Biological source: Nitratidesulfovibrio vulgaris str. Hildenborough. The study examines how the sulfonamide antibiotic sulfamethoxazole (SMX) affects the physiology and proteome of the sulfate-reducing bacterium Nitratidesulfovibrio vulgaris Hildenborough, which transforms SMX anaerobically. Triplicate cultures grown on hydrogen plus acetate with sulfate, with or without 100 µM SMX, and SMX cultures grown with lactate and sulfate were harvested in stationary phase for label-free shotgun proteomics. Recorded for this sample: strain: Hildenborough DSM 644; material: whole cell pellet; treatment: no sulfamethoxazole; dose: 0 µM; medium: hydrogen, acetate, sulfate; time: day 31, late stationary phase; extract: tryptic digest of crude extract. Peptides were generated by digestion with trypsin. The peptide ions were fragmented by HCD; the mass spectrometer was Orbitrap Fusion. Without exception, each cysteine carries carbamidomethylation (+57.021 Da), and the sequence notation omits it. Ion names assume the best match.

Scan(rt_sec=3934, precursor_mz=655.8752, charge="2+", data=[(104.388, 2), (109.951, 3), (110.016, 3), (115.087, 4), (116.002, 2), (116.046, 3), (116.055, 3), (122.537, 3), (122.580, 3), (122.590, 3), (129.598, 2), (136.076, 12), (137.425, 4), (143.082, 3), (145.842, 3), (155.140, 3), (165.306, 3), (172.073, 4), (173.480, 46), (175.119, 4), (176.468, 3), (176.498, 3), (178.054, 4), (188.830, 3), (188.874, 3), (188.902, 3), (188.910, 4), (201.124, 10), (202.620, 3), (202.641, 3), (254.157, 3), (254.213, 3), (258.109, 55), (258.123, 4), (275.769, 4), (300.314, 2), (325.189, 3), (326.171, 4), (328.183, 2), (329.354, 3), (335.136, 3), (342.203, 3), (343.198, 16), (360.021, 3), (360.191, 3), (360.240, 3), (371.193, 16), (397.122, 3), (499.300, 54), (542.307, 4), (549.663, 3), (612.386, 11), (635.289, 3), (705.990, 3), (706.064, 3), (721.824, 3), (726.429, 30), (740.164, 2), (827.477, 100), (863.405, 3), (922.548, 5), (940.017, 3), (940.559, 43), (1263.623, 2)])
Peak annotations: y1 +R 175.119 | y5 499.300 | y6 +L 612.386 | y7 +N 726.429 | y8 +T 827.477 | y9 +L 940.559 | b2 +AA 143.082 | b3 +D 258.109 | b4 +L 371.193 | y9-H2O 922.548 | a2 115.087 | a4 343.198 | internal NLP 325.189 | internal DLL 342.203
What it could be: {"AADLLTNLPAGVR": "99%"}
Mods: none
Backbone bonds with an ion: 8 of 12
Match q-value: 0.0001
Protein: Flagellar motor switch protein FliG (fliG, Q72FA2)
Location: 147-159
Taxon: Nitratidesulfovibrio vulgaris
Measured neutral mass: 1309.736 Da
Stretches of unproven order: P9-V12